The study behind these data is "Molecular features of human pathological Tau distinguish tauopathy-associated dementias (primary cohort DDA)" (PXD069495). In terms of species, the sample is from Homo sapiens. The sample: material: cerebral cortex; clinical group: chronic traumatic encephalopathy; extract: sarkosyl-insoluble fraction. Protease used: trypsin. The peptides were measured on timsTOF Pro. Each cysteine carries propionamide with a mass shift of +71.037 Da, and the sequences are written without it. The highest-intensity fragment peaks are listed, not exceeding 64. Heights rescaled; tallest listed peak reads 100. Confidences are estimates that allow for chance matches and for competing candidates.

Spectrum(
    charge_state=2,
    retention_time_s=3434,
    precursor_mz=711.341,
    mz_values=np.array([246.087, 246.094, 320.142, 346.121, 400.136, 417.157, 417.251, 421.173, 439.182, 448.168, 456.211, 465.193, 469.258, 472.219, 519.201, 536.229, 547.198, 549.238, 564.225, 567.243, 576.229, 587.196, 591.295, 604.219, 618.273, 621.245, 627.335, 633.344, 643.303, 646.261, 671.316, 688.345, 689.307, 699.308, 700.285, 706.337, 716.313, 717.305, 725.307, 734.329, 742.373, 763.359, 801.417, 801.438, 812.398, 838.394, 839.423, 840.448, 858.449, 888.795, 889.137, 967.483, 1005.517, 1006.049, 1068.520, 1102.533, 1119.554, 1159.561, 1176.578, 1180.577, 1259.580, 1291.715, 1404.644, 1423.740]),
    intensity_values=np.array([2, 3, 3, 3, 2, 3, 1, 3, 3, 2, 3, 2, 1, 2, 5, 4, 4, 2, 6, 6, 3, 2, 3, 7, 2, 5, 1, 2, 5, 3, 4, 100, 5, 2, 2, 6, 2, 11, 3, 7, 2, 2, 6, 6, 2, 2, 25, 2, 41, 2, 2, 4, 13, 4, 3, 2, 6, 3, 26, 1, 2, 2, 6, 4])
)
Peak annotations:
b2	246.094
int(CGN)	346.121
b4-NH3	400.136
b4	417.157
y3	417.251
a5	536.229
b5-NH3	547.198
b5	564.225
y4	591.295
b6-NH3	604.219
b6	621.245
y5-NH3	671.316
y5	688.345
a7	706.337
b7-H2O	716.313
b7-NH3	717.305
b7	734.329
y6	801.438
y7-H2O	840.448
y7	858.449
y8	1005.517
y9-NH3	1102.533
y9	1119.554
y10-NH3	1159.561
y10	1176.578
Match: ACGNFGIPCELR (99%)
Elemental formula: C60H96N18O18S2
Monoisotopic mass: 1420.6591 Da
Share of listed intensity explained: 68%
Cleavages seen: 8 of 11
Protein match: Bifunctional phosphoribosylaminoimidazole carboxylase/phosphoribosylaminoimidazole succinocarboxamide synthetase (PAICS, P22234)
Organism: Homo sapiens
Order not shown by the fragments: A1-C2, E10-R12